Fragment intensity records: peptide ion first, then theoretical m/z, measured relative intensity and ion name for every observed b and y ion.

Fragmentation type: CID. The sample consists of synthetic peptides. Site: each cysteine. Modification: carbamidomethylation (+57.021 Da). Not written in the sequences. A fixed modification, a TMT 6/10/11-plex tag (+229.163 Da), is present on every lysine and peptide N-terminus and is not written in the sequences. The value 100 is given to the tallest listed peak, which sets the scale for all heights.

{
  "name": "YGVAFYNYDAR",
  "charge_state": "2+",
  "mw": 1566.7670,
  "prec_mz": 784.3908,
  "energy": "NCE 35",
  "moz": [246.156, 361.183, 393.234, 401.180, 450.255, 474.714, 524.246, 549.323, 559.767, 588.278, 620.361, 638.289, 767.429, 801.353, 930.492, 948.421, 1019.458, 1044.535, 1118.526, 1175.548, 1207.599, 1322.625, 1393.663],
  "abundance": [43.99, 4.00, 13.00, 1.00, 13.00, 1.00, 2.00, 31.01, 1.00, 2.00, 18.01, 8.00, 32.01, 6.00, 12.00, 13.00, 23.00, 12.00, 5.00, 18.01, 7.00, 100.00, 5.00],
  "ion": ["y2", "y3", "b1", "y6^2+", "b2", "y7^2+", "y4", "b3", "y9^2+", "y10^2+", "b4", "y5", "b5", "y6", "b6", "y7", "y8", "b7", "y9", "y10", "b8", "b9", "b10"]
}

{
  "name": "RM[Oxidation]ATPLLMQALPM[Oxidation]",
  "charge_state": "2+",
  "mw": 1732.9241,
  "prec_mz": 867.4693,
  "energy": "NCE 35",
  "moz": [263.106, 376.190, 386.271, 458.268, 514.810, 575.286, 580.330, 604.344, 644.359, 679.878, 705.392, 706.326, 736.420, 784.946, 802.444, 915.528, 932.494, 1028.612, 1029.547, 1159.653, 1287.711, 1358.749, 1471.833],
  "abundance": [11.00, 2.00, 1.00, 1.00, 1.00, 2.00, 2.00, 3.00, 15.00, 47.00, 6.00, 4.00, 100.00, 17.00, 11.00, 2.00, 1.00, 4.00, 4.00, 4.00, 2.00, 4.00, 31.01],
  "ion": ["y2", "y3", "b1", "b6^2+", "b7^2+", "y5", "b8^2+", "b3", "b9^2+", "b10^2+", "b4", "y6", "b11^2+", "b12^2+", "b5", "b6", "y8", "b7", "y9", "b8", "b9", "b10", "b11"]
}

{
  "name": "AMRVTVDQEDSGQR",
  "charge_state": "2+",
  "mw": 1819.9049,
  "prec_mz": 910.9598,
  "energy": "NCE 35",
  "moz": [432.248, 447.231, 501.784, 562.258, 588.349, 687.417, 691.301, 731.364, 759.875, 760.860, 788.465, 819.359, 823.904, 887.533, 934.386, 1002.560, 1033.454, 1130.619, 1134.502, 1233.571, 1259.661, 1374.688, 1646.801],
  "abundance": [1.00, 56.98, 4.00, 11.00, 4.00, 6.00, 2.00, 3.00, 2.00, 2.00, 2.00, 72.02, 6.00, 8.00, 4.00, 100.00, 2.00, 1.00, 3.00, 4.00, 9.00, 46.00, 4.00],
  "ion": ["b2", "y4", "b7^2+", "y5", "b3", "b4", "y6", "b11^2+", "b12^2+", "y13^2+", "b5", "y7", "b13^2+", "b6", "y8", "b7", "y9", "b8", "y10", "y11", "b9", "b10", "b13"]
}

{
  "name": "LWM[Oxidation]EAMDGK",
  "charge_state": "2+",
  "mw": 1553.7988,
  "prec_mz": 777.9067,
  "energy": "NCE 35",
  "moz": [343.254, 376.276, 433.297, 529.334, 548.324, 606.783, 676.369, 679.365, 750.402, 805.412, 876.449, 879.444, 1007.489, 1026.480, 1122.516, 1179.538, 1212.559],
  "abundance": [16.00, 6.00, 100.00, 13.00, 11.00, 1.00, 4.00, 11.00, 18.99, 8.00, 5.00, 9.00, 4.00, 4.00, 62.99, 2.00, 12.00],
  "ion": ["b1", "y1", "y2", "b2", "y3", "y8^2+", "b3", "y4", "y5", "b4", "b5", "y6", "b6", "y7", "b7", "b8", "y8"]
}

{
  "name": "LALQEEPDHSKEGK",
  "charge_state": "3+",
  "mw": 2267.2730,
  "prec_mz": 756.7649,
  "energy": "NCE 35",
  "moz": [343.254, 376.276, 414.291, 433.297, 460.302, 503.818, 527.375, 562.340, 572.348, 629.861, 631.833, 655.434, 675.349, 678.388, 742.909, 784.477, 807.430, 853.978, 871.460, 913.519, 918.499, 919.598, 928.002, 947.010, 963.520, 1006.630, 1010.572, 1125.599, 1143.689, 1262.658, 1355.768],
  "abundance": [9.00, 4.00, 13.00, 14.00, 6.00, 12.00, 12.00, 9.00, 100.00, 3.00, 5.00, 13.00, 2.00, 66.99, 10.00, 18.99, 10.00, 16.00, 6.00, 36.01, 15.00, 10.00, 18.99, 2.00, 27.00, 7.00, 3.00, 50.98, 4.00, 3.00, 11.00],
  "ion": ["b1", "y1", "b2", "y2", "y4^2+", "y5^2+", "b3", "y3", "y6^2+", "y7^2+", "b9^2+", "b4", "b10^2+", "y8^2+", "y9^2+", "b5", "y10^2+", "b11^2+", "y11^2+", "b6", "b12^2+", "y4", "y12^2+", "b13^2+", "y13^2+", "y5", "b7", "b8", "y6", "b9", "y8"]
}